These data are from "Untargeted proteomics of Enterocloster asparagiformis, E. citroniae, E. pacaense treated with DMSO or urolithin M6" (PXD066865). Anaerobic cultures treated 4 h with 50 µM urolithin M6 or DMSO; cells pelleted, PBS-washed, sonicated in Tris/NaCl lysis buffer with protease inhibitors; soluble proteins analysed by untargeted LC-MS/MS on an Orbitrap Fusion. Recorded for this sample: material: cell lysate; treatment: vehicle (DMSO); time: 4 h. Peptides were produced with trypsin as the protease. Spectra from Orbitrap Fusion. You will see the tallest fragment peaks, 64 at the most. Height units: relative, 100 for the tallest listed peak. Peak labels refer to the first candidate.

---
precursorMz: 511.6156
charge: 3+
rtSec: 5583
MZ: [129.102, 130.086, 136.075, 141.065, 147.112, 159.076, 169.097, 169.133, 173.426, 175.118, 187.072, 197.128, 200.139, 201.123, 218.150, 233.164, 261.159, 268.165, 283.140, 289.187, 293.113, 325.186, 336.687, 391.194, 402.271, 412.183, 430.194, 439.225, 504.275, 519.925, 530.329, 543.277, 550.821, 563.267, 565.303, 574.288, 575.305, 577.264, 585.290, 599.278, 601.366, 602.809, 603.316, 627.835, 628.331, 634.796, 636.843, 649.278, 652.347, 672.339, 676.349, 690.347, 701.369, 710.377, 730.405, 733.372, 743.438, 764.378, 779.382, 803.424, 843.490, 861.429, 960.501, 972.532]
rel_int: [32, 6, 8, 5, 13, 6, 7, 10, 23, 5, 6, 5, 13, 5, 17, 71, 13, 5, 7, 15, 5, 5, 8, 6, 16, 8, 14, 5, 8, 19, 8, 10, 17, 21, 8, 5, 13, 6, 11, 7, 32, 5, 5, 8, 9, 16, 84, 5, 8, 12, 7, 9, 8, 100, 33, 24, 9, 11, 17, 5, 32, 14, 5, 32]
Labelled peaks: 147.112 = y1 | 218.150 = y2 | 289.187 = y3 | 402.271 = y4 | 530.329 = y5 | 601.366 = y6 | 730.405 = y7 | 843.490 = y8 | 972.532 = y9 | 550.821 = y10^2 | 636.843 = y12^2 | 710.377 = y13^2 | 261.159 = b2 | 690.347 = b6 | 803.424 = b7 | 129.102 = y1-H2O | 130.086 = y1-NH3 | 200.139 = y2-H2O | 201.123 = y2-NH3 | 627.835 = y12-H2O^2 | 628.331 = y12-NH3^2 | 701.369 = y13-H2O^2 | 672.339 = b6-H2O | 233.164 = a2 | 430.194 = int. GDKE
First choice: LFGDKELEAQLAAK, firm, 99%
Modifications: none
Formula: C69H113N17O22
Matched intensity: 63%
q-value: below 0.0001
Neutral mass: 1531.825 Da
Order not shown by the fragments: G3-D4
Looks chimeric with: EYIPAVGAGIEEASK (3+, m/z 511.93): 293.113 = b2 | 563.267 = y5 | 574.288 = b5 | 676.349 = y6 | 733.372 = y7 | 861.429 = y9 | 960.501 = y10